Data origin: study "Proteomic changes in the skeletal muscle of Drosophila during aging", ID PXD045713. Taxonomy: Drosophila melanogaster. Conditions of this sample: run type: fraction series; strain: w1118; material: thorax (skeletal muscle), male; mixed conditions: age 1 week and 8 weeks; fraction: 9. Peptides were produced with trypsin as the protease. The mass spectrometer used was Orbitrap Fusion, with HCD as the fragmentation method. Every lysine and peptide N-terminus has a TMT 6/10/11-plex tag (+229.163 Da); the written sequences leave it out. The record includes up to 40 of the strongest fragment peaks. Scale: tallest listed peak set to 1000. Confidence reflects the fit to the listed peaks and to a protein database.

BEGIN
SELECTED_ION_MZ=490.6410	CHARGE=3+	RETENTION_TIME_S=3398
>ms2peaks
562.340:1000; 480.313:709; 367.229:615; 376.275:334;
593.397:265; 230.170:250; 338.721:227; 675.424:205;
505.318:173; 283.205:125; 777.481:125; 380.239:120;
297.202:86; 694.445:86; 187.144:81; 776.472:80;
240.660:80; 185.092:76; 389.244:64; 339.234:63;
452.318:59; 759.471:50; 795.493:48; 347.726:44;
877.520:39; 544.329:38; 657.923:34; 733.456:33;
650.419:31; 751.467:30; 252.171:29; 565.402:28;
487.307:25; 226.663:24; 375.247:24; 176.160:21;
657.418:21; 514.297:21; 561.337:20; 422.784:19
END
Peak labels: 376.275 y1+ +K, 505.318 y2+ +E, 562.340 y3+ +G, 675.424 y4+ +L, 776.472 y5+ +T, 877.520 y6+ +T, 367.229 b1+ +H, 480.313 b2+ +L, 240.660 b2++, 593.397 b3+ +L, 297.202 b3++, 694.445 b4+ +T, 347.726 b4++, 795.493 b5+ +T, 487.307 y2-H2O+, 544.329 y3-H2O+, 657.418 y4-H2O+, 338.721 b4-H2O++, 777.481 b5-H2O+, 389.244 b5-H2O++, 339.234 a1+, 452.318 a2+, 565.402 a3+, 230.170 whole tag
Call: HLLTTLGEK (confidence 0.99)
Mods: only the fixed ones
Formula: C61[13C]8H118N14[15N]2O18
Calculated monoisotopic mass: 1468.9019 Da
Precursor mass error: -0.5 ppm
Share of listed intensity explained: 86%
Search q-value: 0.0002
Protein: Myosin-2 essential light chain (Mlc-c, P54357)
Stretches of unproven order: none